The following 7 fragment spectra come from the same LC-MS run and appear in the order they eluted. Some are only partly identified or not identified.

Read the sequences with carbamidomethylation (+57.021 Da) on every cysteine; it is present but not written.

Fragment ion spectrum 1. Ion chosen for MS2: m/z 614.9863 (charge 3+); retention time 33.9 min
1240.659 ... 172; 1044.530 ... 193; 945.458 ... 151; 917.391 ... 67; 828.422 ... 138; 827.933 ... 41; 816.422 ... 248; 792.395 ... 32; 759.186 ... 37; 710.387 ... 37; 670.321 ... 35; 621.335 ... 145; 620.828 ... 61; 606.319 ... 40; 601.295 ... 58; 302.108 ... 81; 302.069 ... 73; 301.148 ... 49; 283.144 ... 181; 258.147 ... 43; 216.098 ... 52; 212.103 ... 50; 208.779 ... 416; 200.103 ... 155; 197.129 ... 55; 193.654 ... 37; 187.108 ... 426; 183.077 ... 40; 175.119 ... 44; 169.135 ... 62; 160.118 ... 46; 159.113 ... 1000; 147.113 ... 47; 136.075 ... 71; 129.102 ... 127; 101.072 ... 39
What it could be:
1. SVAQTNPVVEPNENSKK with an M+2 precursor (prob. 0.90)
Modifications: none; Chemical formula: C77H129N23O29; Calculated mass: 1839.9327 Da; Intensity explained: 72%
Assignments:
1240.659 ... 172 y11; 1044.530 ... 193 y9; 945.458 ... 151 y8; 917.391 ... 67 ?; 828.422 ... 138 ?; 827.933 ... 41 y15++; 816.422 ... 248 y7; 792.395 ... 32 y14++; 759.186 ... 37 ?; 710.387 ... 37 ?; 670.321 ... 35 ?; 621.335 ... 145 y11++ iso1; 620.828 ... 61 y11++; 606.319 ... 40 ?; 601.295 ... 58 b6; 302.108 ... 81 ?; 302.069 ... 73 ?; 301.148 ... 49 int AQT; 283.144 ... 181 ?; 258.147 ... 43 b3; 216.098 ... 52 int TN; 212.103 ... 50 int NP; 208.779 ... 416 ?; 200.103 ... 155 int AQ; 197.129 ... 55 int PV; 193.654 ... 37 ?; 187.108 ... 426 b2; 183.077 ... 40 ?; 175.119 ... 44 ?; 169.135 ... 62 int PV-CO; 160.118 ... 46 a2 iso1; 159.113 ... 1000 a2; 147.113 ... 47 y1; 136.075 ... 71 ?; 129.102 ... 127 y1-H2O; 101.072 ... 39 Imm-Q

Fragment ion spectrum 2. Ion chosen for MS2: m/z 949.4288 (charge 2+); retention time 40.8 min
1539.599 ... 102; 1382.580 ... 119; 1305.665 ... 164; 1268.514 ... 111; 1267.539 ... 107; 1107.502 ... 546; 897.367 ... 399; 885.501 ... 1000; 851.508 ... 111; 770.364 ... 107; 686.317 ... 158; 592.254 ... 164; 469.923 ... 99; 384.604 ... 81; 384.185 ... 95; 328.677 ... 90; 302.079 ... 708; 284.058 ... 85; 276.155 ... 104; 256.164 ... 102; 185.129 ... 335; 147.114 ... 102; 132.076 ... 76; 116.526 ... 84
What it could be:
1. IAATSANCPISAM(+15.99)SNDEK with an M+2 precursor (prob. 0.85)
2. anything else (prob. 0.15)
Modifications: oxidation on M13; Chemical formula: C75H126N22O31S2; Calculated mass: 1894.8401 Da; Intensity explained: 37%
Assignments:
1539.599 ... 102 ?; 1382.580 ... 119 ?; 1305.665 ... 164 ?; 1268.514 ... 111 ?; 1267.539 ... 107 y11; 1107.502 ... 546 y10; 897.367 ... 399 y8; 885.501 ... 1000 ?; 851.508 ... 111 ?; 770.364 ... 107 ?; 686.317 ... 158 ?; 592.254 ... 164 y5; 469.923 ... 99 ?; 384.604 ... 81 ?; 384.185 ... 95 ?; 328.677 ... 90 ?; 302.079 ... 708 ?; 284.058 ... 85 ?; 276.155 ... 104 y2; 256.164 ... 102 b3; 185.129 ... 335 b2; 147.114 ... 102 y1; 132.076 ... 76 ?; 116.526 ... 84 ?

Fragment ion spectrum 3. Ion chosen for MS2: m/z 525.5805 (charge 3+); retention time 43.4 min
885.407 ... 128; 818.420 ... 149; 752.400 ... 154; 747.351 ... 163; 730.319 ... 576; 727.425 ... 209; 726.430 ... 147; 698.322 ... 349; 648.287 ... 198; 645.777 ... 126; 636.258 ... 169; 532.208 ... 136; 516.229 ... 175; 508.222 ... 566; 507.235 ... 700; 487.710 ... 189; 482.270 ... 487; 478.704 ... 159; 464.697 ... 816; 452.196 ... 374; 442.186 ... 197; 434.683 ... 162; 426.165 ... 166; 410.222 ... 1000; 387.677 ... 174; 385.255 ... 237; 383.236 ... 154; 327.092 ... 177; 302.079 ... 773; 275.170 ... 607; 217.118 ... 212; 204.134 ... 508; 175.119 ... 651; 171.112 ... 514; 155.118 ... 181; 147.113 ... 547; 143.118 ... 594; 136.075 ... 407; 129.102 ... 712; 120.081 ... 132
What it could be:
1. IGIEEM(+15.99)HVEEDAGK with an M+2 precursor (prob. 0.99)
Modifications: oxidation on M6; Chemical formula: C65H105N17O26S; Calculated mass: 1571.7137 Da; Intensity explained: 36%
Assignments:
885.407 ... 128 ?; 818.420 ... 149 ?; 752.400 ... 154 ?; 747.351 ... 163 y7; 730.319 ... 576 y13++; 727.425 ... 209 ?; 726.430 ... 147 ?; 698.322 ... 349 y13-CH4SO++; 648.287 ... 198 y6; 645.777 ... 126 ?; 636.258 ... 169 y11-H2O++; 532.208 ... 136 ?; 516.229 ... 175 y9++; 508.222 ... 566 ?; 507.235 ... 700 ?; 487.710 ... 189 ?; 482.270 ... 487 ?; 478.704 ... 159 ?; 464.697 ... 816 ?; 452.196 ... 374 ?; 442.186 ... 197 ?; 434.683 ... 162 ?; 426.165 ... 166 ?; 410.222 ... 1000 ?; 387.677 ... 174 ?; 385.255 ... 237 ?; 383.236 ... 154 ?; 327.092 ... 177 ?; 302.079 ... 773 ?; 275.170 ... 607 y3; 217.118 ... 212 ?; 204.134 ... 508 y2; 175.119 ... 651 ?; 171.112 ... 514 b2; 155.118 ... 181 ?; 147.113 ... 547 y1; 143.118 ... 594 a2; 136.075 ... 407 ?; 129.102 ... 712 y1-H2O; 120.081 ... 132 ?

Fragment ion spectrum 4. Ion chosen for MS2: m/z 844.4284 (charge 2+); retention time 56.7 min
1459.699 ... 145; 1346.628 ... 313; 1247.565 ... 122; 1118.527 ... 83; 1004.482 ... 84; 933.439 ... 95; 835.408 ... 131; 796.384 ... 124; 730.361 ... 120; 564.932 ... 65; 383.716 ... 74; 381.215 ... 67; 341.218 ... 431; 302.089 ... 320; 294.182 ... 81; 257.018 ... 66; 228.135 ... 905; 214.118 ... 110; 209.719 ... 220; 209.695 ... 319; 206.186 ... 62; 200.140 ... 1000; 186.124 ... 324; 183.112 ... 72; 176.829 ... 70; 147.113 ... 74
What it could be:
1. NIIVENAHSEAQSFK with an M+1 precursor (prob. 0.99)
Modifications: none; Chemical formula: C73H115N21O25; Calculated mass: 1685.8373 Da; Intensity explained: 69%
Assignments:
1459.699 ... 145 y13; 1346.628 ... 313 y12; 1247.565 ... 122 y11; 1118.527 ... 83 y10; 1004.482 ... 84 y9; 933.439 ... 95 y8; 835.408 ... 131 p-NH3++; 796.384 ... 124 y7; 730.361 ... 120 y13++; 564.932 ... 65 ?; 383.716 ... 74 ?; 381.215 ... 67 y3; 341.218 ... 431 b3; 302.089 ... 320 ?; 294.182 ... 81 y2; 257.018 ... 66 ?; 228.135 ... 905 b2; 214.118 ... 110 ?; 209.719 ... 220 ?; 209.695 ... 319 ?; 206.186 ... 62 ?; 200.140 ... 1000 a2; 186.124 ... 324 ?; 183.112 ... 72 ?; 176.829 ... 70 ?; 147.113 ... 74 y1

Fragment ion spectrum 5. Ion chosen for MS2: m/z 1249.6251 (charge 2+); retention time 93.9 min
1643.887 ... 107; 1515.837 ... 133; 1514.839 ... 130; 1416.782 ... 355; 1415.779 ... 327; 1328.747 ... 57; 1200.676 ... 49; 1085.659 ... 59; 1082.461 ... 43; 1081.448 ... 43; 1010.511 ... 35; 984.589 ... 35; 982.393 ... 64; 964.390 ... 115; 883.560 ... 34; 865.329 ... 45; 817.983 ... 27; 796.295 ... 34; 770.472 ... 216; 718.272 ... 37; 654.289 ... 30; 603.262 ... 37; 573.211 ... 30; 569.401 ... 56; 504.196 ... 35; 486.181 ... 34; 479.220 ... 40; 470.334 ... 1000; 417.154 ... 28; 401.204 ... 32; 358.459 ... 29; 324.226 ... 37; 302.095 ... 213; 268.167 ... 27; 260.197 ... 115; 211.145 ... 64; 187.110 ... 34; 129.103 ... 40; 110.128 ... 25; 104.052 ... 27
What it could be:
1. VSVDSDSYEVSQDTTLSNVPLLK with an M+2 precursor (prob. 0.99)
Modifications: none; Chemical formula: C107H174N26O42; Calculated mass: 2495.2279 Da; Intensity explained: 80%
Assignments:
1643.887 ... 107 y15; 1515.837 ... 133 y14 iso1; 1514.839 ... 130 y14; 1416.782 ... 355 y13 iso1; 1415.779 ... 327 y13; 1328.747 ... 57 y12; 1200.676 ... 49 y11; 1085.659 ... 59 y10; 1082.461 ... 43 ?; 1081.448 ... 43 ?; 1010.511 ... 35 ?; 984.589 ... 35 ?; 982.393 ... 64 b9; 964.390 ... 115 b9-H2O; 883.560 ... 34 y8; 865.329 ... 45 ?; 817.983 ... 27 ?; 796.295 ... 34 ?; 770.472 ... 216 y7; 718.272 ... 37 ?; 654.289 ... 30 ?; 603.262 ... 37 b6; 573.211 ... 30 ?; 569.401 ... 56 y5; 504.196 ... 35 ?; 486.181 ... 34 ?; 479.220 ... 40 ?; 470.334 ... 1000 y4; 417.154 ... 28 ?; 401.204 ... 32 b4; 358.459 ... 29 ?; 324.226 ... 37 int PLL; 302.095 ... 213 ?; 268.167 ... 27 b3-H2O; 260.197 ... 115 y2; 211.145 ... 64 int PL; 187.110 ... 34 b2; 129.103 ... 40 y1-H2O; 110.128 ... 25 ?; 104.052 ... 27 ?

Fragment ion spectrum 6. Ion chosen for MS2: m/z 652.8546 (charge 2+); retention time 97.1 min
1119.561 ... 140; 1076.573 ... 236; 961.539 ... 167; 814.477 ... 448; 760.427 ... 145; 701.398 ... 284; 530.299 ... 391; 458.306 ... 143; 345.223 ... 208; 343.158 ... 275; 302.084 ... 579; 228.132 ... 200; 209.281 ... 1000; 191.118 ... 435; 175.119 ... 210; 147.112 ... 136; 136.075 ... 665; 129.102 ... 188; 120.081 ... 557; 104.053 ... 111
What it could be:
1. LNDFLNELAVR with an M+1 precursor (prob. 0.99)
Modifications: none; Chemical formula: C58H94N16O18; Calculated mass: 1302.6932 Da; Intensity explained: 42%
Assignments:
1119.561 ... 140 ?; 1076.573 ... 236 y9; 961.539 ... 167 y8; 814.477 ... 448 y7; 760.427 ... 145 ?; 701.398 ... 284 y6; 530.299 ... 391 ?; 458.306 ... 143 y4; 345.223 ... 208 y3; 343.158 ... 275 b3; 302.084 ... 579 ?; 228.132 ... 200 b2; 209.281 ... 1000 ?; 191.118 ... 435 ?; 175.119 ... 210 y1; 147.112 ... 136 ?; 136.075 ... 665 ?; 129.102 ... 188 ?; 120.081 ... 557 Imm-F; 104.053 ... 111 ?

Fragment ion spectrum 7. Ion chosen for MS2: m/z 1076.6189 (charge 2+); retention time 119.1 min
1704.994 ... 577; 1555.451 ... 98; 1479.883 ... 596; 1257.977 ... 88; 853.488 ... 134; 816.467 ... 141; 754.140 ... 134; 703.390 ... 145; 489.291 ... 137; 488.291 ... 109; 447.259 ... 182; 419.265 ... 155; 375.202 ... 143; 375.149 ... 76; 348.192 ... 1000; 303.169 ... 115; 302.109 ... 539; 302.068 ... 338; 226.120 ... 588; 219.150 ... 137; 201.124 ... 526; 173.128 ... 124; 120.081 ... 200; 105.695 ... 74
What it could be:
1. TVFVPQPNVDSAIIVLTPLK with an M+1 precursor (prob. 0.50)
2. TVFVPQ(+0.98)PNVDSAIIVLTPLK (prob. 0.05)
3. anything else (prob. 0.45)
Assignments for the leading candidate:
1704.994 ... 577 y16; 1555.451 ... 98 ?; 1479.883 ... 596 y14; 1257.977 ... 88 ?; 853.488 ... 134 ?; 816.467 ... 141 ?; 754.140 ... 134 ?; 703.390 ... 145 ?; 489.291 ... 137 ?; 488.291 ... 109 ?; 447.259 ... 182 b4; 419.265 ... 155 a4; 375.202 ... 143 ?; 375.149 ... 76 ?; 348.192 ... 1000 b3; 303.169 ... 115 ?; 302.109 ... 539 ?; 302.068 ... 338 ?; 226.120 ... 588 int PQ; 219.150 ... 137 ?; 201.124 ... 526 b2; 173.128 ... 124 a2; 120.081 ... 200 Imm-F; 105.695 ... 74 ?

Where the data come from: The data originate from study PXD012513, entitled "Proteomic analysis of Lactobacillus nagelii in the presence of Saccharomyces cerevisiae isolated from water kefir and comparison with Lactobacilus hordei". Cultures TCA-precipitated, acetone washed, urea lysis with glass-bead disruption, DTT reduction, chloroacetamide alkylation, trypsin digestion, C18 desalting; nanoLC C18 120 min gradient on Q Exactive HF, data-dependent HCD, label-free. Sample conditions: organism: Liquorilactobacillus hordei; strain: TMW 1.1822; material: whole culture cells; treatment: none (single culture); time: 10 hour; medium: water kefir medium. Proteolysis: trypsin. The fragmentation method was HCD, and the measurements were made on Q Exactive HF.